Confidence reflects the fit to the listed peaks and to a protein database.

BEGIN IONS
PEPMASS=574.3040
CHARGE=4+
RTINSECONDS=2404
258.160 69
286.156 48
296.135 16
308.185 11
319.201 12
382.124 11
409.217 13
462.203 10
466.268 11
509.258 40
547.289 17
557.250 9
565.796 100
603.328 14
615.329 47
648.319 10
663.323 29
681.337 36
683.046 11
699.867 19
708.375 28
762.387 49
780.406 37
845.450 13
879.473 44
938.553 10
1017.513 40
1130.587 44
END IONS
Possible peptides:
1. GTHIAGGSVVWVLGDLEHFTAK (prob. 0.99)
PTMs: none
Chemical formula: C105H160N28O30
Precursor neutral mass: 2293.187 Da
Residues whose order the peaks leave open: G1-H3, A5-S8, G14-D15, L16-E17, T20-K22
Marked peaks: 565.796 [y10++] | 258.160 [VW-CO internal] | 762.387 [b9-H2O] | 286.156 [VW internal] | 615.329 [y11++] | 879.473 [b10] | 1130.587 [y10] | 1017.513 [y9] | 509.258 [y9++] | 780.406 [b9] | 681.337 [b8] | 663.323 [b8-H2O] | 708.375 [y12++] | 699.867 [y12-NH3++] | 296.135 [b3] | 603.328 [y5] | 409.217 [b4] | 845.450 [y7] | 319.201 [y3] | 466.268 [y4]

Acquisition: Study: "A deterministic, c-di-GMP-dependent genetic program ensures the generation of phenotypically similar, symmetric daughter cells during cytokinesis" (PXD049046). Organism: Myxococcus xanthus. Experimental condition: material: cells; treatment: biotin 100 µM and cephalexin 35 µg/ml; time: 4 h; medium: 1% CTT liquid medium; extract: streptavidin enrichment of biotinylated proteins, on-bead tryptic digest. Protease for the digest: trypsin. Instrument: Orbitrap Exploris 480, HCD.